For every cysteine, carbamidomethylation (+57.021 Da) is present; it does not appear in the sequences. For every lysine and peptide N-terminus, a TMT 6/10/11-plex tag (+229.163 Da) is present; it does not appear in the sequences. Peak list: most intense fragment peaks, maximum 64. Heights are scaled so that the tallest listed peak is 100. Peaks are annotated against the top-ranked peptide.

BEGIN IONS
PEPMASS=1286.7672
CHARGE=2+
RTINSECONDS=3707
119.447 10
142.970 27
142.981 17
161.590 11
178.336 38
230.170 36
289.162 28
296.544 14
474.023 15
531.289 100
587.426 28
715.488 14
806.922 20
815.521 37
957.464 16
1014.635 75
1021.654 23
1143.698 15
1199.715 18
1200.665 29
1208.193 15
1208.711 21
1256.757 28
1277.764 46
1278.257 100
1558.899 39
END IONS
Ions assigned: 289.162 y2, 531.289 y4, 1558.899 y11, 587.426 b1, 715.488 b2, 1014.635 b5, 1199.715 b15++, 1277.764 precursor-H2O++, 1278.257 precursor-NH3++, 230.170 tag ion
Possible peptides: {"KQLADETLLKVDLENR": "strong, 90%"}
Modified residues: only the fixed ones
Molecular formula: C105[13C]12H201N26[15N]3O34
Monoisotopic mass: 2571.5204 Da
Order not fixed by the main ion series: L3-D5, E6-D12, L13-E14

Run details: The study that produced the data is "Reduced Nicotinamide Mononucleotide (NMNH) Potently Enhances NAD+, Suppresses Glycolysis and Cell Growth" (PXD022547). The sample analysed here came from Homo sapiens. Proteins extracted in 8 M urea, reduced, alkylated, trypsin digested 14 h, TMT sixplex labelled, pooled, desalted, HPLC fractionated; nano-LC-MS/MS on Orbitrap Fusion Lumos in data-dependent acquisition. Experimental condition: material: cultured cells. Proteins were proteolysed with trypsin. Note that the data were acquired on Orbitrap Fusion Lumos with HCD fragmentation.